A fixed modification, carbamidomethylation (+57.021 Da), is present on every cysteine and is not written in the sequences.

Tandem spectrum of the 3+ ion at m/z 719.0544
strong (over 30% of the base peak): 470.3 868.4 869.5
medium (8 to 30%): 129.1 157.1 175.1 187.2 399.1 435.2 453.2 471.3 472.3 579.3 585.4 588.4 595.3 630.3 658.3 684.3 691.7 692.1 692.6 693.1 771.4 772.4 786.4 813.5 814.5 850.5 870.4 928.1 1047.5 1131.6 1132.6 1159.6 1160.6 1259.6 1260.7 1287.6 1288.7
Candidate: SDVSQLRPYLQPSVDPVVR
Probability correct: 0.99
Modified residues: none
Chemical formula: C95H155N27O30
Matched intensity: 55%
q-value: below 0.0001
Protein match: PBS lyase HEAT-like repeat (Tery_0929, Q117K0)
Location: 571-589
Neutral mass: 2154.141 Da
Order not shown by the fragments: S1-L6, P8-L10, S13-V14
What each peak is:
- 175.1: y1
- 187.2: y3++
- 470.3: y4
- 585.4: y5
- 771.4: y7
- 868.4: y8
- 630.3: b6
- 786.4: b7
- 1159.6: b10
- 1287.6: b11
- 157.1: y1-H2O
- 453.2: y4-NH3
- 850.5: y8-H2O
- 471.3: y4 isotope
- 869.5: y8 isotope
- 1288.7: b11 isotope

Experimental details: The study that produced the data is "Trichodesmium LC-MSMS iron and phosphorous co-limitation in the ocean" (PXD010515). Sample species: Trichodesmium erythraeum IMS101. Recorded for this sample: strain: IMS101. enzyme=trypsin. What were the spectra measured on? Orbitrap Fusion. The fragment scans are low resolution (about ±0.5 m/z).